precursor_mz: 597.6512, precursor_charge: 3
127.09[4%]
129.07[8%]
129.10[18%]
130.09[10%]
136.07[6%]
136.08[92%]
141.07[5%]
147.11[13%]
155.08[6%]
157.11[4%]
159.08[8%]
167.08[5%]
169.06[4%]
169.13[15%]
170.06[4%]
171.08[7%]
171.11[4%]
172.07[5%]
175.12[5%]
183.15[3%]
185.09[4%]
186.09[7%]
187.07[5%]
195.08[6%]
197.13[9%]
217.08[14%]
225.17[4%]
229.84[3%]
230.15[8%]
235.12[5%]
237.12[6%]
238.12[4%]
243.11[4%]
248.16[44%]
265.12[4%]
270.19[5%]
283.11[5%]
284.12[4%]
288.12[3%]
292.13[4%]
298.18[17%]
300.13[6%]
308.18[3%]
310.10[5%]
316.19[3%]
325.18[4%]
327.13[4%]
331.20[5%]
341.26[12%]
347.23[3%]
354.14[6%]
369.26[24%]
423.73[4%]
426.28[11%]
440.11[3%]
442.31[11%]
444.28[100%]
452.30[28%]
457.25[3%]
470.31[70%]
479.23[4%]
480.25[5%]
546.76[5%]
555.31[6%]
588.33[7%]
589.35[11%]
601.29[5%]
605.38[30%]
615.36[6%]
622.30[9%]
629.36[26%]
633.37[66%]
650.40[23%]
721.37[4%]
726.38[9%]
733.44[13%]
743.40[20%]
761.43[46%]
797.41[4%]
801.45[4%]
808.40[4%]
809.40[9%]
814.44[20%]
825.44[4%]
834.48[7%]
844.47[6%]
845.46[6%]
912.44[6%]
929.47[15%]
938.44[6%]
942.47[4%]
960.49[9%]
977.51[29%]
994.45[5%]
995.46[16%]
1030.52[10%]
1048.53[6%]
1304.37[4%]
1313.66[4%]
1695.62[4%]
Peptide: RLVTYQTDANGQPVTK (99%)
Modified residues: none | Formula: C77H127N23O26 | Theoretical neutral mass: 1789.9323 Da | Intensity explained: 76% | Bonds covered: 13 of 15 | Order taken from the database: R1-L2, G11-Q12
Assignments: 147.11 is y1; 248.16 is y2; 347.23 is y3; 444.28 is y4; 629.36 is y6; 743.40 is y7; 814.44 is y8; 929.47 is y9; 1030.52 is y10; 270.19 is b2; 369.26 is b3; 470.31 is b4; 633.37 is b5; 761.43 is b6; 977.51 is b8; 129.10 is y1-H2O; 130.09 is y1-NH3; 230.15 is y2-H2O; 555.31 is y5-NH3; 726.38 is y7-NH3; 797.41 is y8-NH3; 912.44 is y9-NH3; 809.40 is y15-NH3(2+); 127.09 is b2-NH3(2+); 452.30 is b4-H2O; 615.36 is b5-H2O; 308.18 is b5-H2O(2+); 844.47 is b7-H2O; 845.46 is b7-NH3; 480.25 is b8-H2O(2+); 601.29 is b11-H2O(2+); 341.26 is a3; 442.31 is a4; 605.38 is a5; 733.44 is a6; 159.08 is int. DA-CO; 169.13 is int. PV-CO; 172.07 is int. NG; 186.09 is int. AN; 187.07 is int. DA; 197.13 is int. PV; 217.08 is int. TD; 237.12 is int. TY-CO; 243.11 is int. ANG; 265.12 is int. TY; 288.12 is int. TDA; 292.13 is int. YQ; 298.18 is int. PVT; 300.13 is int. NGQ; 136.08 is immonium Y

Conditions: The digesting enzyme was trypsin. Mass spectrometer: Q Exactive. Fragmentation method: HCD.